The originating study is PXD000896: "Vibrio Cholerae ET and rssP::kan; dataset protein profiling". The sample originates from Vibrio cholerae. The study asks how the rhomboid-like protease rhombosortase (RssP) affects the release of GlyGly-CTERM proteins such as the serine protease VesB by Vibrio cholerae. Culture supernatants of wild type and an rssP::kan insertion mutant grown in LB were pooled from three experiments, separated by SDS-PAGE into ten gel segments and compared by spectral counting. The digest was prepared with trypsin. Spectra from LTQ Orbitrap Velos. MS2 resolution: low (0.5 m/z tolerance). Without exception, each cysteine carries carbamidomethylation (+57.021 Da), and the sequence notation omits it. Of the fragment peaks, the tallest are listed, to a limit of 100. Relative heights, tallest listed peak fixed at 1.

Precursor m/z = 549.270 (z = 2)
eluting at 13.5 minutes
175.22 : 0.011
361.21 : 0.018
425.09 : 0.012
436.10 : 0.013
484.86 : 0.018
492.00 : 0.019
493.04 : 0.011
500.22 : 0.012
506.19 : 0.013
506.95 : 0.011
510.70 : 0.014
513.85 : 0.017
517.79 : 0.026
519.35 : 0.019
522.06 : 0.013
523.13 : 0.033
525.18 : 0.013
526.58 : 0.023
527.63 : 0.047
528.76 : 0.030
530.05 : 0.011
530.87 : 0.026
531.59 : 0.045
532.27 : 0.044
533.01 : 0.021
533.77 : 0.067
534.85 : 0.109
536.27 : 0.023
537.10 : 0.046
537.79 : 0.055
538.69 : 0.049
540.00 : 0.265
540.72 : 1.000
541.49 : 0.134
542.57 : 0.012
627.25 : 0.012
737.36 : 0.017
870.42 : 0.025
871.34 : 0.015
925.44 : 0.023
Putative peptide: QVNESDIHR (98%)
PTMs: none
Calculated monoisotopic mass: 1096.5261 Da
Backbone bonds with an ion: 1 of 8
Order not shown by the fragments: Q1-V2, N3-R9
Labelled peaks:
523.13,y4-NH3
870.42,y7
871.34,y7 isotope